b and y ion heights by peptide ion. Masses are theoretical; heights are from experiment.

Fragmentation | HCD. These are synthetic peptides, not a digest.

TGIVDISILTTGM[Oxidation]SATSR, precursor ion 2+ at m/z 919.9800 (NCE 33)
159.076 101 b2
175.119 212 y1
262.151 90 y2
272.160 950 b3
363.199 126 y3
371.229 209 b4
434.236 95 y4
486.256 714 b5
521.268 171 y5
599.340 117 b6
668.303 46 y6
686.372 119 b7
725.325 299 y7
799.456 58 b8
826.372 410 y8
927.420 806 y9
1040.504 999 y10
1153.588 390 y11
1240.620 962 y12
1353.704 216 y13
1405.724 336 b14
1468.731 317 y14
1567.800 63 y15

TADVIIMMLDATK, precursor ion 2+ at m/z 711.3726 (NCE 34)
147.113 232 y1
173.092 357 b2
288.119 999 b3
387.187 253 b4
678.349 191 y6
1035.558 153 y9

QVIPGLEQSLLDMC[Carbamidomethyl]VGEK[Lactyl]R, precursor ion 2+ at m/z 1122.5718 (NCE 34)
175.119 498 y1
228.134 999 b2
341.218 351 b3
375.235 440 y2
561.299 400 y4
660.367 119 y5
1179.550 876 y9

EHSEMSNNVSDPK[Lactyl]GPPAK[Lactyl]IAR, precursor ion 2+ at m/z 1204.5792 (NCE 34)
175.119 122 y1
267.109 172 b2
354.141 72 b3
483.183 88 b4
614.224 54 b5
824.499 182 y7
881.520 227 y8
1028.410 67 b9
1178.689 999 y10
1230.469 81 b11
1380.748 160 y12
1794.934 68 y16